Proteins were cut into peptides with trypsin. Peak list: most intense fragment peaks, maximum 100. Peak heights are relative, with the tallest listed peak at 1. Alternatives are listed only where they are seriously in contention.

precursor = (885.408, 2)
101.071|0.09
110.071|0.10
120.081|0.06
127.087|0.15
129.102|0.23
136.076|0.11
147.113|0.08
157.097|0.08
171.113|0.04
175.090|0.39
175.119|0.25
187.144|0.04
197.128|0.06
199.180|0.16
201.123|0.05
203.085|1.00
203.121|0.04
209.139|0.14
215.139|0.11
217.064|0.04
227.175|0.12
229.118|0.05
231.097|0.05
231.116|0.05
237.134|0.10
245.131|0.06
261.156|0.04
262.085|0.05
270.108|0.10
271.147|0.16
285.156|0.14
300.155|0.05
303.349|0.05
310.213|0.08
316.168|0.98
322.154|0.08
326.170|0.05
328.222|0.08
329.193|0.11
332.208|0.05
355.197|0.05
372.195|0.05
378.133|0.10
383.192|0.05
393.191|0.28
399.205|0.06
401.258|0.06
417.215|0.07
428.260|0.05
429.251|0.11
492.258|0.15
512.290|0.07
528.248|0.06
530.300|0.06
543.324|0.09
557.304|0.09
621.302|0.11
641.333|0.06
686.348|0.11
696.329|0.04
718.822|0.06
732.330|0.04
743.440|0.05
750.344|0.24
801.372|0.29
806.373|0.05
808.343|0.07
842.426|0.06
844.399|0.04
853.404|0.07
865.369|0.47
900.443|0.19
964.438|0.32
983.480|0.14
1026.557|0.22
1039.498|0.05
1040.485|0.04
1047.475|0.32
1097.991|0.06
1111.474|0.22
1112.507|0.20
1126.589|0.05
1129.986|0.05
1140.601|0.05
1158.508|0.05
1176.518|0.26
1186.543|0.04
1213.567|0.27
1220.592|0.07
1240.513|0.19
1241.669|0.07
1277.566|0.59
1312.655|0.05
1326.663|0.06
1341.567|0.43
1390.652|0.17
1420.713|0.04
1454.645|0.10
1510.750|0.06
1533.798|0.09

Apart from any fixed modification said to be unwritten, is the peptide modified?
Yes, it has oxidation on M7 and oxidation on M14.

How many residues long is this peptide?
Number of residues: 15.

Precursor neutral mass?
In daltons, 1768.801, from (m/z − 1.00728) × 2.

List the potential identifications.
AMLLTEM[+15.9949]VDEEVAM[+15.9949]R (99%)

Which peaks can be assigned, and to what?
VA internal at 171.113, a2 at 175.090, y1 at 175.119, LT-CO internal at 187.144, LT-H2O internal at 197.128, LL-CO internal at 199.180, EV-CO internal at 201.123, b2 at 203.085, LT internal at 215.139, LL internal at 227.175, EV internal at 229.118, TE internal at 231.097, ML internal at 245.131, EVA internal at 300.155, LLT-H2O internal at 310.213, b3 at 316.168, y2 at 322.154, LLT internal at 328.222, y3-CH4SO at 329.193, TEM[+15.9949] internal at 378.133, y3 at 393.191, a4 at 401.258, y4-CH4SO at 428.260, b4 at 429.251, y4 at 492.258, b5-H2O at 512.290, b5 at 530.300, y5-CH4SO at 557.304, y5 at 621.302, b6-H2O at 641.333, y6-CH4SO at 686.348, y12-H2O++ at 718.822, y6-H2O at 732.330, y6 at 750.344, y7-CH4SO at 801.372, b7 at 806.373, p-CH4SO++ at 853.404, y7 at 865.369, y8-CH4SO at 900.443, y8 at 964.438, y9-CH4SO at 1047.475, y9 at 1111.474, y10-CH4SO at 1176.518, y10 at 1240.513, y11-CH4SO at 1277.566, y11 at 1341.567, y12-CH4SO at 1390.652, y12 at 1454.645